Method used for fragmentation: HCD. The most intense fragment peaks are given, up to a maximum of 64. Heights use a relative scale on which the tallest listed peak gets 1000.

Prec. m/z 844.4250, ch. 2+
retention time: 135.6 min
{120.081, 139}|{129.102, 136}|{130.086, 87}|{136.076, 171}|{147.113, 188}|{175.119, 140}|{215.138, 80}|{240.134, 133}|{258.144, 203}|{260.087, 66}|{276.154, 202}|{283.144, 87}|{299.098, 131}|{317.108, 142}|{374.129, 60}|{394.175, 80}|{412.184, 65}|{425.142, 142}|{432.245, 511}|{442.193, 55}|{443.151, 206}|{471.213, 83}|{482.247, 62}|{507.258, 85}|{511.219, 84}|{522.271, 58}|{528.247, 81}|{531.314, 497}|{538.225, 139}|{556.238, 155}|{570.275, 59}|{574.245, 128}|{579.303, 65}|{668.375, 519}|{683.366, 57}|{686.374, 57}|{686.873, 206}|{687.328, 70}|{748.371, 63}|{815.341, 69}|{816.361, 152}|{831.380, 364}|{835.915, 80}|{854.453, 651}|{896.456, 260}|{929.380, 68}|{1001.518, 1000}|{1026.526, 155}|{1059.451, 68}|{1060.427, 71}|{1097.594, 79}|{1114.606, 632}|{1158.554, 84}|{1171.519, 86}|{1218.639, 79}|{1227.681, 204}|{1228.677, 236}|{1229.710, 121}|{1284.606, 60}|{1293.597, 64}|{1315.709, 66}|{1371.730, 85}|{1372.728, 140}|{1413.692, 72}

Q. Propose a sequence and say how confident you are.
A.
* GGSDGSLLFWHVGVEK, probability 0.99

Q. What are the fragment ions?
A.
ion	m/z
Imm-F	120.081
y1-H2O	129.102
y1-NH3	130.086
y1	147.113
y2-H2O	258.144
internal-GSD	260.087
y2	276.154
b4-H2O	299.098
b4	317.108
b5	374.129
y4	432.245
b6-H2O	443.151
internal-FWH	471.213
y5	531.314
b7-H2O	556.238
b7	574.245
y6	668.375
y12(2+)	686.374
b8	687.328
precursor-NH3(2+)	835.915
y7	854.453
y8	1001.518
y9	1114.606
y10	1227.681
y10 iso1	1228.677
y12	1371.730
y12 iso1	1372.728

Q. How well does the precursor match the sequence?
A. With a calculated m/z of 844.4256, the error comes to -0.7 ppm.

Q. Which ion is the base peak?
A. The ion observed at m/z 1001.518 is y8. It represents the last 8 residues (FWHVGVEK), charge 1+.